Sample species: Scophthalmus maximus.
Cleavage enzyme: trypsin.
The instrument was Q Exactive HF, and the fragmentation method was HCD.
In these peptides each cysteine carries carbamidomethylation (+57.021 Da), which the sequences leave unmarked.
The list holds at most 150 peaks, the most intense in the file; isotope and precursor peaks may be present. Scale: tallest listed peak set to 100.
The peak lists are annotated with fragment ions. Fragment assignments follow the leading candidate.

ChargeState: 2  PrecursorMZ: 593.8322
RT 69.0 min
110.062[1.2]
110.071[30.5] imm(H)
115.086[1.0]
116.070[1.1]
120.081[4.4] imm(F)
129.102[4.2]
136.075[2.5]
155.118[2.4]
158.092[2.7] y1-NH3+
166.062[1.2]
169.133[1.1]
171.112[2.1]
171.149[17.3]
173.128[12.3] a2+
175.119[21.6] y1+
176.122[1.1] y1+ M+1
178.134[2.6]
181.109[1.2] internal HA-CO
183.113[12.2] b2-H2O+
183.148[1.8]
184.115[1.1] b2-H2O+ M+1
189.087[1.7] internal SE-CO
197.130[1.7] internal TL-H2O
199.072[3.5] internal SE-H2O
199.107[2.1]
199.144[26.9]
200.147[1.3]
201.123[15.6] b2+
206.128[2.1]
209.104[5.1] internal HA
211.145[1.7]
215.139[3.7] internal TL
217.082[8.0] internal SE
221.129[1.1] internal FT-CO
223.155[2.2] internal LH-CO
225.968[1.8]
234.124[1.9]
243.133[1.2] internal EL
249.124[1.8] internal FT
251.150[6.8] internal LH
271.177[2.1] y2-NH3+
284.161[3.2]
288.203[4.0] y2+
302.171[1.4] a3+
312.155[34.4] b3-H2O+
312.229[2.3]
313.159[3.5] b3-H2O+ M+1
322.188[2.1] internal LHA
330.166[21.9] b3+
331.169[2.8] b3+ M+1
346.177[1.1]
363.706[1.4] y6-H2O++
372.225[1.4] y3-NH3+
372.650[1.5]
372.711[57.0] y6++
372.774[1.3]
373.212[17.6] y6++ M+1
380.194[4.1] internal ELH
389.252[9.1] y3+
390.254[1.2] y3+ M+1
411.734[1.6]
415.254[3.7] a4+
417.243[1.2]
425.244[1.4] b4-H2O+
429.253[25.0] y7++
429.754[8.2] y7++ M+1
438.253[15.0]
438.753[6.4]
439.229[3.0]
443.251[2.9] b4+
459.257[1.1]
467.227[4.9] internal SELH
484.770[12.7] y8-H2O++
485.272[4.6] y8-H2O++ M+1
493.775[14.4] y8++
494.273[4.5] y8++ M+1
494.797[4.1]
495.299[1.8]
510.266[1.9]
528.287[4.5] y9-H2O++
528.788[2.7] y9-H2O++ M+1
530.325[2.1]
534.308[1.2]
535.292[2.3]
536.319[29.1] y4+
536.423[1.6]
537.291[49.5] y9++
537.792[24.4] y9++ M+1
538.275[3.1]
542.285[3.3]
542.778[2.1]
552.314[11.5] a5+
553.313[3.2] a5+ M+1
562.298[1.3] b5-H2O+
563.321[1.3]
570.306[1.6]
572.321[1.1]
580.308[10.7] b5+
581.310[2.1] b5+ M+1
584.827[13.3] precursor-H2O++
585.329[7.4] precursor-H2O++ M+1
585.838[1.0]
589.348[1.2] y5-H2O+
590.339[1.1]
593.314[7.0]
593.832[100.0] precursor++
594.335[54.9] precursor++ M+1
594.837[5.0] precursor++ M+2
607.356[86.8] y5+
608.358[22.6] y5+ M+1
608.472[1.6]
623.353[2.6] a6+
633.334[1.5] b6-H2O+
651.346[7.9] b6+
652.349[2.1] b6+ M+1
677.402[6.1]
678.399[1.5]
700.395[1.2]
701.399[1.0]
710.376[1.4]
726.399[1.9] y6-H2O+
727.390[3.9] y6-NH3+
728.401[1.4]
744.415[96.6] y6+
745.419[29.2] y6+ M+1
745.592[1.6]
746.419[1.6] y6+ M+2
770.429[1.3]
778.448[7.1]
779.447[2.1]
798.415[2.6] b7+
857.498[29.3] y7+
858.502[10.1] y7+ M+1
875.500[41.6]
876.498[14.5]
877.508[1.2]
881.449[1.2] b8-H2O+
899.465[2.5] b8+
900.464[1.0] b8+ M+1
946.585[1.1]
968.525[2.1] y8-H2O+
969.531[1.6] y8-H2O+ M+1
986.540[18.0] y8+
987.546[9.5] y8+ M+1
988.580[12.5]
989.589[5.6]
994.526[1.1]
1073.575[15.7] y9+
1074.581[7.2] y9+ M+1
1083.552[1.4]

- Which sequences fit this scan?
  #1 LSELHAFTLR (99%)

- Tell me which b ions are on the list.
  b2, b3, b4, b5, b6, b7 and b8.

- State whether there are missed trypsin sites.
  Count: 0.

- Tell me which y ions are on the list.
  y1, y2, y3, y4, y5, y6, y7, y8 and y9.

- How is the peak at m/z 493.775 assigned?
  The ion y8++ gives the peak at m/z 493.775; it corresponds to the last 8 residues (ELHAFTLR), charge 2+.